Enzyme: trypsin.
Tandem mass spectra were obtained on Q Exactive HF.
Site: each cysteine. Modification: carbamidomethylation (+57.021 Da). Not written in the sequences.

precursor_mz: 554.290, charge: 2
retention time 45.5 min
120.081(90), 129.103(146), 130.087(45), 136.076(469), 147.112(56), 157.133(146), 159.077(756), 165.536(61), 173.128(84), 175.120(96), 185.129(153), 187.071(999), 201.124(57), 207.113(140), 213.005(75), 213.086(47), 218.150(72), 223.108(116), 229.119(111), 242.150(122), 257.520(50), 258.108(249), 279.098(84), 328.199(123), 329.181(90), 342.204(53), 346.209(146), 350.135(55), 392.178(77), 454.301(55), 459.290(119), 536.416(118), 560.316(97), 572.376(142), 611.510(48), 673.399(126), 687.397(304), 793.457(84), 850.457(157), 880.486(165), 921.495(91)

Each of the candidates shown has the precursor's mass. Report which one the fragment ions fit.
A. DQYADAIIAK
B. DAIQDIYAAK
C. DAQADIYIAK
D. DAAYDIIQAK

It is D, DAAYDIIQAK. The counts of b and y ions that match are 2 for A, 4 for B, 5 for C and 10 for D.

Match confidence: near certain
Annotated peaks:
ion	m/z
b2	187.071
a2	159.077
imm. Y	136.076
y6	687.397
b3	258.108
y7	850.457
y1-H2O	129.103
y3	346.209
y5	572.376
y3-H2O	328.199
int(IQ)	242.150
y4	459.290
int(DI)	229.119
y8	921.495
y3-NH3	329.181
int(YD)	279.098
int(YDI)	392.178
y2	218.150
y2-NH3	201.124
y1	147.112
int(AYD)	350.135
int(DII)	342.204
y1-NH3	130.087